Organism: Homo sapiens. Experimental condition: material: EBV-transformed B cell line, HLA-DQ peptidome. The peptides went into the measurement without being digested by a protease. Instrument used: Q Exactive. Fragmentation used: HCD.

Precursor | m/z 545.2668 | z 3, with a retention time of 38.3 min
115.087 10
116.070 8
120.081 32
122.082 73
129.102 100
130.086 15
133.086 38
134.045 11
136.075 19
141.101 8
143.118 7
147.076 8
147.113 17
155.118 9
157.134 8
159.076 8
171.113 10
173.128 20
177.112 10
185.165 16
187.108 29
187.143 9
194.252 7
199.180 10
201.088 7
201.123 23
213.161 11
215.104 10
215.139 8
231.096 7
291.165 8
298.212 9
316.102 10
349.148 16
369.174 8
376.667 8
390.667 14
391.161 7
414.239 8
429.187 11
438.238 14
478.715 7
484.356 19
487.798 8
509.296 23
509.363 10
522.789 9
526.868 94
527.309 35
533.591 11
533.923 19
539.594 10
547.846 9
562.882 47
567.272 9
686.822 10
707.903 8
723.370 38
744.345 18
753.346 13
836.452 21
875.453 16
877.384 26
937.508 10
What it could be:
1. KDDSNHTIGVEFGSK, probability 99%
Modified residues: none
Chemical formula: C69H108N20O26
Explained intensity: 31%
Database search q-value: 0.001
Protein's organism: Homo sapiens
Stretches of unproven order: D2-H6, G9-V10, G13-S14
Assignments:
147.113 → y1
291.165 → y3
438.238 → y4
567.272 → y5
723.370 → y7
836.452 → y8
937.508 → y9
753.346 → y14^2
349.148 → b6^2
744.345 → b14^2
129.102 → y1-H2O
130.086 → y1-NH3
686.822 → y13-H2O^2
390.667 → b7-H2O^2
391.161 → b7-NH3^2
539.594 → precursor-NH3^3
120.081 → imm F